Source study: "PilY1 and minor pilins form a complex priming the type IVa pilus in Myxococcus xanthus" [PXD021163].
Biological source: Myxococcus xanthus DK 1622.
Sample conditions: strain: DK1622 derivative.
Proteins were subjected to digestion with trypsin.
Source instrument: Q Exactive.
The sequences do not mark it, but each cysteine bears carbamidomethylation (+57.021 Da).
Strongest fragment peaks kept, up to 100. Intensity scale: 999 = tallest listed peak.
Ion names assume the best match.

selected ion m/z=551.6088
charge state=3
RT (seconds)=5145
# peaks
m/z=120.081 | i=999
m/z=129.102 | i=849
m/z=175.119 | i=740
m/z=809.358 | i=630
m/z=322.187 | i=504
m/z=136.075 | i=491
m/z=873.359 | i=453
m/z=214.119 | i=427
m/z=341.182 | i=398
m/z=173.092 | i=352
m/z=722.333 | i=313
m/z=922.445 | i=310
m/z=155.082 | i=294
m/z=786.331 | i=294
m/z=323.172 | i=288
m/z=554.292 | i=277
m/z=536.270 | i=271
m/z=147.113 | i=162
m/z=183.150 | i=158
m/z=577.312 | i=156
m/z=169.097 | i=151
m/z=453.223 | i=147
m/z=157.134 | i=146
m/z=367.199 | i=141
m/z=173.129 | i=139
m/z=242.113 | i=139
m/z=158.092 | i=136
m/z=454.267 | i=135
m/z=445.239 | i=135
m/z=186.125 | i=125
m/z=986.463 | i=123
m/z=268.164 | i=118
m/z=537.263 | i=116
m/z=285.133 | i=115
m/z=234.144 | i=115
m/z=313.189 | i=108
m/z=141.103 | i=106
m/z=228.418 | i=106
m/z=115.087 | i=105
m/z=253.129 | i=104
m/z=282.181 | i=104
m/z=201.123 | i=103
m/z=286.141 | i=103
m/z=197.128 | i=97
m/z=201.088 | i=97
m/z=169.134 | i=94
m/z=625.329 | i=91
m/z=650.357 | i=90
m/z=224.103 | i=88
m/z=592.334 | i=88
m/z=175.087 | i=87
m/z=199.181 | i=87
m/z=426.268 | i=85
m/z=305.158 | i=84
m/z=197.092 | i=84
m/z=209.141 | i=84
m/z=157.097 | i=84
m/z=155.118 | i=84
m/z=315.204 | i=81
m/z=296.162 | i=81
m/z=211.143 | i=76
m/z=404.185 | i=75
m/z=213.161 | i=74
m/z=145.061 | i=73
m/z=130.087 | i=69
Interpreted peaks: y1 at 175.119, y2 at 322.187, y3 at 453.223, y6 at 786.331, y7 at 873.359, b2 at 214.119, b6 at 554.292, y1-NH3 at 158.092, y2-NH3 at 305.158, y6-CH4SO at 722.333, y7-CH4SO at 809.358, y8-CH4SO at 922.445, b2-NH3 at 197.092, b6-NH3 at 537.263, b7-NH3 at 650.357, a2 at 186.125, int PGS-H2O at 224.103, int PGS at 242.113, int PGSV at 341.182, int PGSVI at 454.267, F immonium at 120.081
Match: VNPGSVILSGEM(ox)MFR
Match probability: 0.95
Modifications: oxidation on M12
Chemical formula: C71H117N19O22S2
Precursor mass error: -1.0 ppm
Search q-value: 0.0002
Precursor neutral mass: 1651.805 Da